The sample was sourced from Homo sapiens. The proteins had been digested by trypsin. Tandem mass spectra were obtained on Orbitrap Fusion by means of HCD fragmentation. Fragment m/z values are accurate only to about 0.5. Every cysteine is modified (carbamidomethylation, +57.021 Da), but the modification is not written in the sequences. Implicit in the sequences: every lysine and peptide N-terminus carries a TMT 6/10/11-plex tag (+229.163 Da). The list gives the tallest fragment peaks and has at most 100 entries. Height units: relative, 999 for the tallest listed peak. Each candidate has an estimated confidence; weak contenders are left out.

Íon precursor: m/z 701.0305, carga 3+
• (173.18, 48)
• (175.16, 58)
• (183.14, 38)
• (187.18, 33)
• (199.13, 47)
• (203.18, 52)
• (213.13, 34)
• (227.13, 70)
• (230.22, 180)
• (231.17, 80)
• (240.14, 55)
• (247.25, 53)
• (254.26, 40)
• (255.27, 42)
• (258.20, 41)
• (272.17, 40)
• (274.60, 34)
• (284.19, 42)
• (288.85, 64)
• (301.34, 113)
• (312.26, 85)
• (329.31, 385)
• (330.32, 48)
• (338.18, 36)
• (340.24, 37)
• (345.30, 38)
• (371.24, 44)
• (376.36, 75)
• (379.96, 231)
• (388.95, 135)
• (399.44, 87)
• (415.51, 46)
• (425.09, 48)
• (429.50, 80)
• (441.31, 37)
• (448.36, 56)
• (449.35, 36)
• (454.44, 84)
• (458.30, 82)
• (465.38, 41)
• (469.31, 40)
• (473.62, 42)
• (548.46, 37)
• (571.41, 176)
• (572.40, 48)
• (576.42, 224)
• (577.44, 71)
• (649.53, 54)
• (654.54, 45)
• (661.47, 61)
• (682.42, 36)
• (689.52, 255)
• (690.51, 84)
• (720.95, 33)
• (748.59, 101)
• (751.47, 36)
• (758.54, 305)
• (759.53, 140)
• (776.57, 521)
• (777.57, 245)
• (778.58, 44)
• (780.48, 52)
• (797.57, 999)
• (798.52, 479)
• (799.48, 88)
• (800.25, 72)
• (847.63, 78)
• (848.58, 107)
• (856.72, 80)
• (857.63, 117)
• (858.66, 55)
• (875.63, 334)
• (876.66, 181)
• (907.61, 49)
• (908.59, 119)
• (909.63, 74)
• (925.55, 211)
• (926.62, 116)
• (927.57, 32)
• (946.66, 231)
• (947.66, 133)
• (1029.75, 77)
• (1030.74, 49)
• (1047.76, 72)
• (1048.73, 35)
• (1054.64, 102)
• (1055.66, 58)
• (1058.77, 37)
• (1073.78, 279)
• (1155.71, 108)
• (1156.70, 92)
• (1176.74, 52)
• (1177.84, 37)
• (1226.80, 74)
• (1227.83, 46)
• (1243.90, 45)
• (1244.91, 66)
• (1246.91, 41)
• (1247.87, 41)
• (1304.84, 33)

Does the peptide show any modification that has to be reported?
Affirmative: dioxidation on W1.

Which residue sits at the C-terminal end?
Residue: arginine (R).

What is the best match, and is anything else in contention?
W(diox)QLSVATEQPELEGPR [90%]

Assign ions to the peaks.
{"y7": 797.57, "b4": 776.57, "y7 iso1": 798.52, "y3": 329.31, "b5": 875.63, "b4-18": 758.54, "b3": 689.52, "b4 iso1": 777.57, "b6": 946.66, "b2": 576.42, "y8": 925.55, "b5 iso1": 876.66, "y5": 571.41, "b4(2+)": 388.95, "b6 iso1": 947.66, "y8-17": 908.59, "b5-18": 857.63, "y8 iso1": 926.62, "y10": 1155.71, "y9": 1054.64, "a4": 748.59, "y10 iso1": 1156.70, "y7(2+)": 399.44, "y3-17": 312.26, "y8-18(2+)": 454.44, "b3 iso1": 690.51, "y4": 458.30, "b7-18": 1029.75, "y11": 1226.80, "y8-17 iso1": 909.63, "b7": 1047.76, "b2 iso1": 577.44, "a3": 661.47, "y9 iso1": 1055.66, "y1": 175.16, "b1": 448.36, "b8": 1176.74, "y7-17": 780.48, "y5 iso1": 572.40, "y11 iso1": 1227.83, "y2-17": 255.27, "y2-18": 254.26, "b8 iso1": 1177.84, "y4-17": 441.31, "a2": 548.46, "b7 iso1": 1048.73, "b9": 1304.84}